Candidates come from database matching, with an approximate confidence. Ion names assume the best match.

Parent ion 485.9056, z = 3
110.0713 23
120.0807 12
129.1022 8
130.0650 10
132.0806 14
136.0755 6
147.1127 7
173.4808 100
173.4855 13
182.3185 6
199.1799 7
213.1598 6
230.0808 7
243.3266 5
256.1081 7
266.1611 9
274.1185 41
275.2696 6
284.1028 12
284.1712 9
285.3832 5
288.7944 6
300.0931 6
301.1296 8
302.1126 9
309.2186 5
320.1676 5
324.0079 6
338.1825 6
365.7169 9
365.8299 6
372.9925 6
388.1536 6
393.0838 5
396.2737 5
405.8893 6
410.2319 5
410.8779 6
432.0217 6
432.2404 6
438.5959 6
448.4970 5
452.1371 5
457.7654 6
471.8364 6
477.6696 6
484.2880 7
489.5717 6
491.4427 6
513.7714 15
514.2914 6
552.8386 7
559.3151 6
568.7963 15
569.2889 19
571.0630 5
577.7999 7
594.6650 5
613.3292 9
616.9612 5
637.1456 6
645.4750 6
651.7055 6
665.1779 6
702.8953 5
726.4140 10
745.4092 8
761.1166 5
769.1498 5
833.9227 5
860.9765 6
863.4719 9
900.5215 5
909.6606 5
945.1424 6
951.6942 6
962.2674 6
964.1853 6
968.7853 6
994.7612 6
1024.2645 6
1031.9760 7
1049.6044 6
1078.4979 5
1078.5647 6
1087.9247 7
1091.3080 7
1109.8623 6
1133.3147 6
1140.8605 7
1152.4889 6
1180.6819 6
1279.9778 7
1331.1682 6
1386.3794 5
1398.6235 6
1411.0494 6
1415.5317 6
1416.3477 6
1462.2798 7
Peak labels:
147.1127: y1
284.1712: y2
484.2880: y4
613.3292: y5
726.4140: y6
863.4719: y7
432.2404: y7(2+)
513.7714: y8(2+)
577.7999: y9(2+)
302.1126: b2
129.1022: y1-H2O
266.1611: y2-H2O
568.7963: y9-H2O(2+)
569.2889: y9-NH3(2+)
284.1028: b2-H2O
274.1185: a2
338.1825: internal SLH
110.0713: Imm-H
136.0755: Imm-Y
Peptide candidates:
1. DWQYHLESLHK (confidence 0.99)
Formula: C67H94N18O19 | Calculated mass: 1454.6943 Da | Share of listed intensity explained: 27% | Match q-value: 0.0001 | Measured neutral mass: 1454.695 Da | Order not shown by the fragments: D1-W2, S8-L9

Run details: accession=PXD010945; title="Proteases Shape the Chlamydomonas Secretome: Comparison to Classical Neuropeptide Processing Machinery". The specimen is from Chlamydomonas reinhardtii. Sample details: material: soluble secretome of mating gametes; extract: SDS-PAGE gel slice, tryptic digest. Digestion of the proteins employed trypsin. Acquisition: HCD on Orbitrap Fusion.